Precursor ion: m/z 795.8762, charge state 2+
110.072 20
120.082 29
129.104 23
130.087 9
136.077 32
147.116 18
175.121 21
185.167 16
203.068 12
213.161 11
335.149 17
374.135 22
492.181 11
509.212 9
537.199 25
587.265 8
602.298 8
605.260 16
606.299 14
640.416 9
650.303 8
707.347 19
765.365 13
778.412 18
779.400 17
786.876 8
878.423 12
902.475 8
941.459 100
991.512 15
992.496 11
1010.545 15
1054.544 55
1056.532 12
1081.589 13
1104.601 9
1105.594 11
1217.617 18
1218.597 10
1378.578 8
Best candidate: DSGNYLFSTSAIC[+57.0215]R 0.99
Modified residues: carbamidomethylation on C13 | Monoisotopic mass: 1589.7144 Da | Mass error: +14.7 ppm | Measured neutral mass: 1589.738 Da | Order taken from the database: D1-S2, G3-N4, F7-S8, S10-I12
Marked peaks:
120.082 Imm-F
136.077 Imm-Y
175.121 y1
203.068 b2
335.149 y2
374.135 b4
537.199 b5
606.299 y5
707.347 y6
786.876 p-H2O^2
941.459 y8
1054.544 y9
1217.617 y10

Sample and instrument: Sampled organism(s): Homo sapiens. The sample: strain: HK-2; material: cells; treatment: sodium oxalate. The enzyme used for digestion was trypsin. Acquired on Q Exactive with HCD.